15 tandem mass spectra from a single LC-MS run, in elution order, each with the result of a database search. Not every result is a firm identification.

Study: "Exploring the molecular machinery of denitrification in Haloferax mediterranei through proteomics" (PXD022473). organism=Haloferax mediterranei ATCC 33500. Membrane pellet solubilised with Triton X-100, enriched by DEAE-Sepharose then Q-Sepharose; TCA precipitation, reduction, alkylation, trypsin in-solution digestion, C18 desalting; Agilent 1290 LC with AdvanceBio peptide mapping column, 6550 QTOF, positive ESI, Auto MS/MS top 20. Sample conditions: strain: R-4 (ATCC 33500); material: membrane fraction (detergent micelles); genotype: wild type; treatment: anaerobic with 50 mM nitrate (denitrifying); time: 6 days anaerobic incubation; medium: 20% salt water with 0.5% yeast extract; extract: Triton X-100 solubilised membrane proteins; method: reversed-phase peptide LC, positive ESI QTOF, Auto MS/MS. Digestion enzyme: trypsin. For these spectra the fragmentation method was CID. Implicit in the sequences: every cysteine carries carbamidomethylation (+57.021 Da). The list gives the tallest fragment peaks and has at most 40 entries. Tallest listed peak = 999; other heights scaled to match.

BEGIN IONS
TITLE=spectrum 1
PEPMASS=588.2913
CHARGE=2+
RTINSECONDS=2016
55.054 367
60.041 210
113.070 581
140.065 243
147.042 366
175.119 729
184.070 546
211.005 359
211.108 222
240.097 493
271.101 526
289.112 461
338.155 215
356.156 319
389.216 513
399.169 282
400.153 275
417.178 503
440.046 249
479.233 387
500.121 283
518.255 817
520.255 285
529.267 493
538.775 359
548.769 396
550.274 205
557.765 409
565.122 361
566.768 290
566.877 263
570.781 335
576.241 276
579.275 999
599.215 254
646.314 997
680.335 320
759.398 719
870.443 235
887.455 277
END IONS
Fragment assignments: 175.119: y1 | 389.216: y3 | 518.255: y4 | 646.314: y5 | 759.398: y6 | 887.455: y7 | 289.112: b3 | 417.178: b4 | 479.233: y8-NH3²⁺ | 529.267: y9-H2O²⁺ | 184.070: b2-H2O | 271.101: b3-H2O | 579.275: p-H2O²⁺
Sequence: [Carbamyl]-GTSQLQEVDR (fairly confident)
Precursor neutral mass: 1174.568 Da

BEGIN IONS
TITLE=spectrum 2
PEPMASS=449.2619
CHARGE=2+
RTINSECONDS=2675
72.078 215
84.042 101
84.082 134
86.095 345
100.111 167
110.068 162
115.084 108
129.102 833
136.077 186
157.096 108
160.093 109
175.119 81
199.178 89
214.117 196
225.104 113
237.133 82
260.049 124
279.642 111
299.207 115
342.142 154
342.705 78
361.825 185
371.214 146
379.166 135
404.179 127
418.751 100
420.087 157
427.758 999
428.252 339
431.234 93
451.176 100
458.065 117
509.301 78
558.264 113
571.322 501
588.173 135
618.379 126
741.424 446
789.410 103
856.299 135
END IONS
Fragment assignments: nothing assigned
Sequence: no peptide assigned
Precursor neutral mass: 896.509 Da

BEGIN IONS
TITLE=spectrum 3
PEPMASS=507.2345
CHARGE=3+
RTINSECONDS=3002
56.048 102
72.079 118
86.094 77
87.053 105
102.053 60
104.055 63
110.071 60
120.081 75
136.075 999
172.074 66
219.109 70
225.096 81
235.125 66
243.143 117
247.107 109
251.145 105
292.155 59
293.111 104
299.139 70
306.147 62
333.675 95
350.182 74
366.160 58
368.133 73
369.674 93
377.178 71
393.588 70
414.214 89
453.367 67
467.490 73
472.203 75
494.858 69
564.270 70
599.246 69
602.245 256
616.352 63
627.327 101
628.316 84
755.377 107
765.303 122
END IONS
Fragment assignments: 247.107: y2 | 602.245: y5 | 765.303: y6 | 414.214: b3 | 627.327: b5 | 755.377: b7 | 366.160: y3-H2O | 225.096: int SH | 377.178: int YVN | 72.079: immonium V | 86.094: immonium L/I | 104.055: immonium M | 110.071: immonium H | 136.075: immonium Y
Sequence: LHYVNAGYMSHPM (leaning)
Precursor neutral mass: 1518.682 Da

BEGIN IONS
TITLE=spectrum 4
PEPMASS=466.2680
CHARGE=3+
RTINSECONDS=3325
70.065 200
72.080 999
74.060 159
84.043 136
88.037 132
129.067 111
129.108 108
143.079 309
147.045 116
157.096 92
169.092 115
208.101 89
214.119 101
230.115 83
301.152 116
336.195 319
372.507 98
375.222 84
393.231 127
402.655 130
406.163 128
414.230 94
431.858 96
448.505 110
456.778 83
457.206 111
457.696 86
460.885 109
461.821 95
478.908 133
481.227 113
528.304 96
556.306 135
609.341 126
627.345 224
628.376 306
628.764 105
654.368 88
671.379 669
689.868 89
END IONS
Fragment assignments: 671.379: y5 | 336.195: y5²⁺ | 143.079: b2 | 214.119: b3 | 556.306: b6 | 627.345: b7 | 609.341: b7-H2O | 230.115: int TQ | 414.230: int ALTQ | 70.065: immonium P | 72.080: immonium V | 74.060: immonium T | 84.043: immonium Q-NH3
Sequence: AAALTQAVPK[Carbamyl]IDR (tentative)
Precursor neutral mass: 1395.782 Da

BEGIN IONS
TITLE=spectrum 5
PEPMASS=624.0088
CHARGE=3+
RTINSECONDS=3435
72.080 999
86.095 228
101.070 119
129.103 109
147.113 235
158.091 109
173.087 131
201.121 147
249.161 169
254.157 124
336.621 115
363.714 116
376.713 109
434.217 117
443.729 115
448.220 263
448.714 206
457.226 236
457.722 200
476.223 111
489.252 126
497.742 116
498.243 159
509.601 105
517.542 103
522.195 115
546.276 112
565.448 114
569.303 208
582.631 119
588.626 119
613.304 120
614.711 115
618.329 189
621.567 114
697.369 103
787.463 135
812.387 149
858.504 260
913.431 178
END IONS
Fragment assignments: 147.113: y1 | 787.463: y6 | 858.504: y7 | 254.157: b2 | 569.303: b5 | 697.369: b6 | 812.387: b7 | 913.431: b8 | 457.226: b8²⁺ | 129.103: y1-H2O | 448.220: b8-H2O²⁺ | 448.714: b8-NH3²⁺ | 497.742: b9-H2O²⁺ | 498.243: b9-NH3²⁺ | 618.329: p-NH3³⁺ | 201.121: int SL | 72.080: immonium V | 86.095: immonium L/I | 101.070: immonium Q
Sequence: RPDSLQDTVAEVK[Carbamyl]IQK (leaning); else RPDSLQDTVAEVKIQK[Carbamyl] (doubtful)
These differ only in where the modification sits.
Protein match: Large ribosomal subunit protein uL15 (rplO, I3R7N7); Protein positions: 54-69; Precursor neutral mass: 1869.005 Da

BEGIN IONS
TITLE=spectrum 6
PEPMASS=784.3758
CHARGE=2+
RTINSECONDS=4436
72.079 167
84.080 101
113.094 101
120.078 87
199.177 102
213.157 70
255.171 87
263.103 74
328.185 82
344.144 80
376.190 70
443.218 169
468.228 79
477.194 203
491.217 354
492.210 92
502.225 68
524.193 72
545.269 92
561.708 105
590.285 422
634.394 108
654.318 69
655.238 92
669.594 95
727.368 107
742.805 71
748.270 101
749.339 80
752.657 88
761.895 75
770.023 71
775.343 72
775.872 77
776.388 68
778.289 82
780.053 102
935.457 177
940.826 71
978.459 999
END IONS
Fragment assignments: nothing assigned
Sequence: none found
Precursor neutral mass: 1566.737 Da

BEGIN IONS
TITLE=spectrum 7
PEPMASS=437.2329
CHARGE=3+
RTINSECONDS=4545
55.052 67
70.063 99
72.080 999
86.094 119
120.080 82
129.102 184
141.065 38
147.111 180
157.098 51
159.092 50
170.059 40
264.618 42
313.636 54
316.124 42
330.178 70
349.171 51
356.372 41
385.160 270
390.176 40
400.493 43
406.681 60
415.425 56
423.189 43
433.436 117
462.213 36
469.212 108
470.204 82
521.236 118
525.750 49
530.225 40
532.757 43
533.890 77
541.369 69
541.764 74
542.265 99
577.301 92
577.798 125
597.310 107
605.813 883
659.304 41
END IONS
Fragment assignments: nothing assigned
Sequence: unassigned
Precursor neutral mass: 1308.677 Da

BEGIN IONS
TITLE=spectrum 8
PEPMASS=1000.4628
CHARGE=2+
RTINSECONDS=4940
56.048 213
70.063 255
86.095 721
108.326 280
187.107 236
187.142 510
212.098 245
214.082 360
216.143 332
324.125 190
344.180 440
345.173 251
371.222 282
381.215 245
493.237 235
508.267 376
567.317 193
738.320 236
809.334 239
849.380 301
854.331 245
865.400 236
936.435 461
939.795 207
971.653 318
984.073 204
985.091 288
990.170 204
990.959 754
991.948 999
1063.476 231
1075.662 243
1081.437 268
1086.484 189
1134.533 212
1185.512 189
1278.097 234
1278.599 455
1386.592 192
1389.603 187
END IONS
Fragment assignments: 508.267: y3 | 738.320: y5 | 1063.476: y8 | 1134.533: y9 | 1386.592: y11 | 865.400: b8 | 936.435: b9 | 381.215: b4-H2O | 990.959: p-H2O²⁺ | 70.063: immonium P | 86.095: immonium L/I
Sequence: EGLVVDHDAPLDDDWFR picked at isotope +1 (tentative)
Precursor neutral mass: 1998.911 Da (M+1 peak)

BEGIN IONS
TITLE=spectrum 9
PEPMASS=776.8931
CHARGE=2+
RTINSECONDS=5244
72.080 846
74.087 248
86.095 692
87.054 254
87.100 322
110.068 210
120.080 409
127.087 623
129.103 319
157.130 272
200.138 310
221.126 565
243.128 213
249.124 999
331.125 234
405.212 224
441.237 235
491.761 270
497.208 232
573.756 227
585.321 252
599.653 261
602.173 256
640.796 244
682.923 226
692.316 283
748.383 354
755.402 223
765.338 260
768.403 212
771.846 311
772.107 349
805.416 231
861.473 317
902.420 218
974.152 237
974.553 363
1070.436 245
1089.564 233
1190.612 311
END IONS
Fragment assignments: 405.212: y3 | 748.383: y6 | 861.473: y7 | 974.553: y8 | 1089.564: y9 | 1190.612: y10 | 249.124: b2 | 692.316: b6 | 805.416: b7 | 221.126: a2 | 331.125: int NTD | 86.095: immonium L/I | 87.054: immonium N | 120.080: immonium F
Sequence: TFNTDLLQ[Deamidated]TLETR (fairly confident)
Protein match: succinate dehydrogenase (sdhA, I3R8D5); Protein positions: 531-543; Precursor neutral mass: 1551.772 Da

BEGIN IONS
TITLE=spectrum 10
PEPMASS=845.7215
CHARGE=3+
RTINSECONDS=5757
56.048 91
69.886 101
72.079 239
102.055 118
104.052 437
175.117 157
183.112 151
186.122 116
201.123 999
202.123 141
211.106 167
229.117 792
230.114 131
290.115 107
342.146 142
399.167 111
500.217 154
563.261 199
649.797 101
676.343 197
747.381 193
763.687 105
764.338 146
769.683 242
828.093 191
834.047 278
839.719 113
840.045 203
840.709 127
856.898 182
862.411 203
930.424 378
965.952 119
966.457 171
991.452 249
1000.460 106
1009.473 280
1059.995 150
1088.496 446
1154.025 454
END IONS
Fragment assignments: 175.117: y1 | 563.261: y4 | 676.343: y5 | 747.381: y6 | 862.411: y7 | 856.898: y16²⁺ | 930.424: y17²⁺ | 965.952: y18²⁺ | 1009.473: y19²⁺ | 1059.995: y20²⁺ | 1088.496: y21²⁺ | 1154.025: y22²⁺ | 769.683: y22³⁺ | 229.117: b2 | 1000.460: y19-H2O²⁺ | 211.106: b2-H2O | 342.146: b3-H2O | 399.167: b4-H2O | 500.217: b5-H2O | 102.055: a1 | 201.123: a2 | 839.719: p-H2O³⁺ | 840.045: p-NH3³⁺ | 230.114: int QT | 290.115: int MGT | 72.079: immonium V | 104.052: immonium M | 966.457: y18²⁺ M+1
Sequence: EVMGTSAFAAATGQTVEDALEMQR and a sodium ion in place of a proton (+21.982 Da), position not fixed by the fragments (fairly confident)
Protein match: Poly(3-hydroxyalkanoate) polymerase subunit PhaE (phaE, I3R9Z3); Protein positions: 106-129; Precursor neutral mass: 2534.143 Da

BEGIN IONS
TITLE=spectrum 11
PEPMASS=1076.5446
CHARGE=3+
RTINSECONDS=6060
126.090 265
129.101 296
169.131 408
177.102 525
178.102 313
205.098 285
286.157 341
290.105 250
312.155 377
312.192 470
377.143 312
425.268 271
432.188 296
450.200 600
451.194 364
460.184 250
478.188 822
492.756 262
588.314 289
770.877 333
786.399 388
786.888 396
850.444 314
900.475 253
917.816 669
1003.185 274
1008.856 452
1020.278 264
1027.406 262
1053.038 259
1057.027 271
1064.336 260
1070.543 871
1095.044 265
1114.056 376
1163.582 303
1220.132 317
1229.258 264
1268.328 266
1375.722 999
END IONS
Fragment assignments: 588.314: y5 | 786.399: y14²⁺ | 850.444: y15²⁺ | 1057.027: y19²⁺ | 1163.582: y21²⁺ | 1220.132: y22²⁺ | 1375.722: y25²⁺ | 205.098: b2 | 377.143: b4 | 478.188: b5 | 1114.056: b21²⁺ | 492.756: y9-NH3²⁺ | 460.184: b5-H2O | 177.102: a2 | 450.200: a5 | 1070.543: p-H2O³⁺ | 312.192: int PTI
Sequence: GFN[Deamidated]GTPTILVNGEQVKPTWDAIQTAVENAR (fairly confident)
Protein match: DsbA family protein (dsbG, I3R405); Protein positions: 210-239; Precursor neutral mass: 3226.612 Da

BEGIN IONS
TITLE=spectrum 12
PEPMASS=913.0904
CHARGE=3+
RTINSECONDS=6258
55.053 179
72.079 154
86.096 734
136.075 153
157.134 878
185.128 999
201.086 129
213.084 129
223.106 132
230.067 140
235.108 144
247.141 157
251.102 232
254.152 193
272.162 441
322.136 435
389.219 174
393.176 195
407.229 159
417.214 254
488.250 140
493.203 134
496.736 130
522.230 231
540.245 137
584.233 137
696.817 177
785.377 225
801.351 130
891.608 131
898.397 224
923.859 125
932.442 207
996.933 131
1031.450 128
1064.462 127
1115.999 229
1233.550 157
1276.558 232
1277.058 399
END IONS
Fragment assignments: 785.377: y7 | 932.442: y8 | 1115.999: y19²⁺ | 1276.558: y22²⁺ | 185.128: b2 | 272.162: b3 | 254.152: b3-H2O | 417.214: b4-H2O | 488.250: b5-H2O | 157.134: a2 | 223.106: int SY-CO | 235.108: int YA | 251.102: int SY | 322.136: int SYA | 72.079: immonium V | 86.096: immonium L/I | 136.075: immonium Y | 1277.058: y22²⁺ M+1
Sequence: AISYAFDYETALNDVMFGDSEHLK picked at isotope +1 (tentative); else AISYAFDYETALN[Deamidated]DVMFGDSEHLK (doubtful)
A deamidated peptide is hard to tell from a heavier isotope of the unmodified one.
Precursor neutral mass: 2736.249 Da (M+1 peak)

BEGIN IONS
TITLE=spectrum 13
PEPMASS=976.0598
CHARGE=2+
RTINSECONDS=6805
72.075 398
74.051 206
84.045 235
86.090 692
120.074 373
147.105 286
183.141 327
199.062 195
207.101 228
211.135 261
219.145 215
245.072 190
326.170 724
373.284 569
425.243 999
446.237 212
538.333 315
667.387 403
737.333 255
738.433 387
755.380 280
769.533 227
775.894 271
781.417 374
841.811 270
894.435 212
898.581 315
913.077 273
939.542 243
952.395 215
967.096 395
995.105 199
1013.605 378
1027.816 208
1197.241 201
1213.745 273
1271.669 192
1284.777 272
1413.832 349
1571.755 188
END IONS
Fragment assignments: 373.284: y3 | 769.533: y7 | 898.581: y8 | 1013.605: y9 | 1284.777: y12 | 326.170: b3 | 425.243: b4 | 538.333: b5 | 667.387: b6 | 84.045: immonium E-H2O
Sequence: PLDVLEASLDEPVTVLLK (leaning)
Precursor neutral mass: 1950.105 Da

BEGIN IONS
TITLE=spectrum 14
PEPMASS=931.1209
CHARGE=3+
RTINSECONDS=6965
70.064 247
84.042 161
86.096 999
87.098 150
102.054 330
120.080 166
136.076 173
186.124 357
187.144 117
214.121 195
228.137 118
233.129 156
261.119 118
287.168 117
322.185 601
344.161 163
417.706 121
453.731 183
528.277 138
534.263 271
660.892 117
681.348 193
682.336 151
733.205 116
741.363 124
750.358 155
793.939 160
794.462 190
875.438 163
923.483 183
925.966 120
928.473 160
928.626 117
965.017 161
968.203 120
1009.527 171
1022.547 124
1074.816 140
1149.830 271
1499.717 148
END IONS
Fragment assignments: 322.185: y2 | 534.263: y4 | 681.348: y5 | 214.121: b2 | 528.277: b6 | 741.363: y12-NH3²⁺ | 186.124: a2 | 70.064: immonium P | 86.096: immonium L/I | 102.054: immonium E | 120.080: immonium F | 136.076: immonium Y | 87.098: immonium L/I M+1
Sequence: NVSGGLIYAEESAPYTIDDLFPDFR picked at isotope +2 (tentative)
Precursor neutral mass: 2790.341 Da (M+2 peak)

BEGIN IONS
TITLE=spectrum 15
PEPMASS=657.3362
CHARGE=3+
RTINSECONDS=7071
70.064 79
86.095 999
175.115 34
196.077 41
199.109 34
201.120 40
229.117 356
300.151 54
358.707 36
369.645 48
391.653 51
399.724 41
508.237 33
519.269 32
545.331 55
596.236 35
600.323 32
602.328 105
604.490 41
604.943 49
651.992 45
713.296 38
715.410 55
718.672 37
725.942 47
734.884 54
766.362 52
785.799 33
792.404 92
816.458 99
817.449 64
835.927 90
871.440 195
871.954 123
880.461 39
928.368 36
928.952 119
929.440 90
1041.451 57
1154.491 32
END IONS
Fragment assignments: 602.328: y5 | 715.410: y6 | 816.458: y7 | 734.884: y13²⁺ | 792.404: y14²⁺ | 835.927: y15²⁺ | 871.440: y16²⁺ | 928.952: y17²⁺ | 229.117: b2 | 300.151: b3 | 928.368: b9 | 1041.451: b10 | 399.724: y7-H2O²⁺ | 201.120: a2 | 86.095: immonium L/I
Sequence: LDASDAGEFLITLGEQLR with a sodium ion in place of a proton (+21.982 Da) (unlocalised) (fairly confident)
Precursor neutral mass: 1968.987 Da